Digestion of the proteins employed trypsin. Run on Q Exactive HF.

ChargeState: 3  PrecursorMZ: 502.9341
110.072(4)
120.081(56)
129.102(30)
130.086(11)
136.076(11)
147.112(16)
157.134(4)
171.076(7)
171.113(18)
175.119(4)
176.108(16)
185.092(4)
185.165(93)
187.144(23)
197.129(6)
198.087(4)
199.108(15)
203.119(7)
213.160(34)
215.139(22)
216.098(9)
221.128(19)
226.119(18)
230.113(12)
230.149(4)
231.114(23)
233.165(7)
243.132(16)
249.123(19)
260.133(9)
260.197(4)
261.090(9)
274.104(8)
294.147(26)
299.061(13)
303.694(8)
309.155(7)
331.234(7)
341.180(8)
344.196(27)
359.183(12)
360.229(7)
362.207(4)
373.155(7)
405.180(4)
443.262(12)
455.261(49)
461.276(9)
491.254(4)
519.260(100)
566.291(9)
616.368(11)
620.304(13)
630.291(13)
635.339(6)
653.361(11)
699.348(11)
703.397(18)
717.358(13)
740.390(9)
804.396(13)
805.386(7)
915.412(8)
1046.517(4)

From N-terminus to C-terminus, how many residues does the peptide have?
Number of residues: 13.

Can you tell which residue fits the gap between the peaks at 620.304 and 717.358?
A gap of 97.054 fits proline (P), residue mass 97.053.

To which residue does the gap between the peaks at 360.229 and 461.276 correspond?
The spacing of 101.047 matches threonine (T), whose residue mass is 101.048.

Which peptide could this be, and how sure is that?
VIFTLESPTPQM[+15.9949]K (almost certain, 99%)

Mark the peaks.
F immonium = 120.081; y1-H2O = 129.102; y1-NH3 = 130.086; y1 = 147.112; int(PT-CO) = 171.113; int(SP) = 185.092; a2 = 185.165; int(TL-CO) = 187.144; int(TL-H2O) = 197.129; int(PT) = 199.108; b2 = 213.160; int(TL) = 215.139; int(FT-CO) = 221.128; int(PQ) = 226.119; y2-CH4SO = 230.149; int(FT-H2O) = 231.114; int(LE) = 243.132; int(FT) = 249.123; y4++ = 260.133; y2 = 294.147; int(IFT-H2O) = 344.196; y6++ = 359.183; b3 = 360.229; int(IFT) = 362.207; int(PQM[+15.9949]) = 373.155; y3-NH3 = 405.180; b4-H2O = 443.262; y4-CH4SO = 455.261; b4 = 461.276; y4 = 519.260; y5 = 620.304; y6-CH4SO = 653.361; y6-H2O = 699.348; b6 = 703.397; y6 = 717.358; y7-CH4SO = 740.390; y7 = 804.396; y9 = 1046.517

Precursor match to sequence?
That is an error of +0.3 ppm, since the calculated m/z is 502.9339.

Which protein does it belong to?
Peptide ABC transporter substrate-binding protein (IGS65_006550, A0AAX1K1D8), residues 170 to 182.